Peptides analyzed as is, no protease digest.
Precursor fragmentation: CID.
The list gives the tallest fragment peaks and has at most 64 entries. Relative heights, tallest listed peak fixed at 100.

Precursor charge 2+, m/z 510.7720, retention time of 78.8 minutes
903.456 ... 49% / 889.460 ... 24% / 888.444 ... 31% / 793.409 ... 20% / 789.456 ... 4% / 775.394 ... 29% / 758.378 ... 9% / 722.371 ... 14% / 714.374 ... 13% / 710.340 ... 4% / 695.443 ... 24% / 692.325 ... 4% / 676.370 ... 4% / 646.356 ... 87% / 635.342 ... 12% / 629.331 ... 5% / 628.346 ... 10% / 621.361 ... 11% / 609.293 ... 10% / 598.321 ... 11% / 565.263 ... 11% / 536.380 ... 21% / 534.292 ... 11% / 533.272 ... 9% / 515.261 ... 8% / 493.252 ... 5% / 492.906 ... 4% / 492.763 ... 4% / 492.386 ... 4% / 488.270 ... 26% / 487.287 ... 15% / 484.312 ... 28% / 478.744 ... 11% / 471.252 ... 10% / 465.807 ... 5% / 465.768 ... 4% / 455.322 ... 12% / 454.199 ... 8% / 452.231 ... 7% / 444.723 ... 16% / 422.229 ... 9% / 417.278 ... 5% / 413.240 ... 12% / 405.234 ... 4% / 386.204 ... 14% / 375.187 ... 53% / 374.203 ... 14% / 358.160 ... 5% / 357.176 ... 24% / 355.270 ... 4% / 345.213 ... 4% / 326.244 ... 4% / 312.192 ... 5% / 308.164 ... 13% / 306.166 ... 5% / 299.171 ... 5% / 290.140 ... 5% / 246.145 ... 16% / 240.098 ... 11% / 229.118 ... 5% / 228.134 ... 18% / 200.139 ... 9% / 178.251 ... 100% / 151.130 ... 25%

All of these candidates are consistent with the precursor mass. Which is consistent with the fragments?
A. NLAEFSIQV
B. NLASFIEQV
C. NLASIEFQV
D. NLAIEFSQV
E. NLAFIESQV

Option B, NLASFIEQV. A count of matched b and y ions gives 7 for A, 13 for B, 9 for C, 8 for D and 7 for E.

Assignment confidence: near certain
Peak labels:
246.145: y2
375.187: y3
488.270: y4
635.342: y5
722.371: y6
793.409: y7
228.134: b2
299.171: b3
386.204: b4
533.272: b5
646.356: b6
775.394: b7
903.456: b8
229.118: y2-NH3
357.176: y3-H2O
358.160: y3-NH3
889.460: y8-NH3
515.261: b5-H2O
628.346: b6-H2O
629.331: b6-NH3
758.378: b7-NH3
200.139: a2